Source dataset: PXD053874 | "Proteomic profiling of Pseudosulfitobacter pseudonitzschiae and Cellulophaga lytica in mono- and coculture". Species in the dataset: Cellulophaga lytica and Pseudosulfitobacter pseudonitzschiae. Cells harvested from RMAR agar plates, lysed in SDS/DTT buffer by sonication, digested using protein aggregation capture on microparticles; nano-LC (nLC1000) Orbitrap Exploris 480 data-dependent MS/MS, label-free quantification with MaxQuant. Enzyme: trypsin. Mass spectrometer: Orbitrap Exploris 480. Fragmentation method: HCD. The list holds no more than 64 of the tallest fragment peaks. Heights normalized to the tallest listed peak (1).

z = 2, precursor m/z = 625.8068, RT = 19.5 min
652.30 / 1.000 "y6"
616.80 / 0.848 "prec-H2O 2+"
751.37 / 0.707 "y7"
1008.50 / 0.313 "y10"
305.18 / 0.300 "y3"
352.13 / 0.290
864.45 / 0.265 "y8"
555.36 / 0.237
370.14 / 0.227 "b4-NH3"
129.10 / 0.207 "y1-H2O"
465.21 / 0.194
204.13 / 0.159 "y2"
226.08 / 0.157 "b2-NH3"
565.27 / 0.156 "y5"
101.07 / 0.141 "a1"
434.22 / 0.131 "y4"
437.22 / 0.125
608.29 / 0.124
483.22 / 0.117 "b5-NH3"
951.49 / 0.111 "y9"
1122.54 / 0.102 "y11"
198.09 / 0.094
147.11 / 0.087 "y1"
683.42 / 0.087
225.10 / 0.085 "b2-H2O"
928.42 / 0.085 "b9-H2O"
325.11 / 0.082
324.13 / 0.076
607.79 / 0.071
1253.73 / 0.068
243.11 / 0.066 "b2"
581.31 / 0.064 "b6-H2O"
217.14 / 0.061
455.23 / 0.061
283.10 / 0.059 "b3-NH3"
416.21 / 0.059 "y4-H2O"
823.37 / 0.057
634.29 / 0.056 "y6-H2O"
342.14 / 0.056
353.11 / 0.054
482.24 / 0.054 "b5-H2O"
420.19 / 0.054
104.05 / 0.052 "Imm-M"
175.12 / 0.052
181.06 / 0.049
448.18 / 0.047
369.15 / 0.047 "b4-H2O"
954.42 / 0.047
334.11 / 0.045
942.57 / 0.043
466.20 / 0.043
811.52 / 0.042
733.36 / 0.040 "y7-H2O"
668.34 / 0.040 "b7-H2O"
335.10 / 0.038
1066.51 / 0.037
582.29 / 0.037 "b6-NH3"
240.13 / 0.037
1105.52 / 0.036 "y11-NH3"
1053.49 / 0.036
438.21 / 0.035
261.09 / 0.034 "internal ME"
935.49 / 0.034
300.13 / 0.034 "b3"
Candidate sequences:
1. QNGSLVSMETGK | 0.99
Mods: none
Molecular formula: C50H87N15O20S
Theoretical neutral mass: 1249.5973 Da
Precursor error: +1.4 ppm
Intensity explained: 71%
Bonds covered: 11 of 11
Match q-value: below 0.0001
Protein: Large ribosomal subunit assembly factor BipA (bipA, F0RG99)
Order not shown by the fragments: none